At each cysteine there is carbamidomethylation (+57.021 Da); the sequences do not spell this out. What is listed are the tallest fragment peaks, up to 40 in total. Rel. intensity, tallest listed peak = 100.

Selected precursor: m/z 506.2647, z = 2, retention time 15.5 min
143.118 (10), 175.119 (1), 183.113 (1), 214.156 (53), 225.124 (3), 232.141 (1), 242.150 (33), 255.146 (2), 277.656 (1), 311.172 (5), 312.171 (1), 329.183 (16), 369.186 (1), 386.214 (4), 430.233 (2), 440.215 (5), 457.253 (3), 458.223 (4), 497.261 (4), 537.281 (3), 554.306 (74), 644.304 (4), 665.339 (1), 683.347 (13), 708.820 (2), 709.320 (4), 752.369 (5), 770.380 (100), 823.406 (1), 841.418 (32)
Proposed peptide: [Acetyl]-KASEPAGGPR, almost certain, 99%
Mods: acetylation on the N-terminus
Molecular formula: C42H70N14O15
Theoretical neutral mass: 1010.5145 Da
Precursor error: +0.3 ppm
Cleavages seen: 7 of 9
Protein match: Ataxin-2-like protein (ATXN2L, Q8WWM7)
Location: 166-175
Taxon: Homo sapiens
Precursor neutral mass: 1010.515 Da
Residues whose order the peaks leave open: G7-P9
Assignments:
  143.118 a1
  175.119 y1
  214.156 a2
  225.124 b2-NH3
  242.150 b2
  255.146 y2-NH3
  277.656 y6++
  311.172 b3-H2O
  312.171 y3-NH3
  329.183 b3
  369.186 y4-NH3
  386.214 y4
  430.233 a4
  440.215 b4-H2O
  457.253 y5
  458.223 b4
  497.261 prec-H2O++
  537.281 y6-NH3
  554.306 y6
  752.369 y8-H2O
  770.380 y8
  823.406 y9-H2O
  841.418 y9

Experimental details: Sample from Homo sapiens. Protein amino groups acetylated, ubiquitin removed by USP2 catalytic core, freed lysine amines chemically tagged; ubiquitinated peptides isolated by COFRADIC fractionation; LC-MS/MS on Q Exactive. Experimental condition: run type: fraction series; strain: Jurkat; material: cell lysate; extract: ubiquitinated peptides (COFRADIC enrichment); method: Q Exactive. For digestion, trypsin was used. Fragmentation: HCD.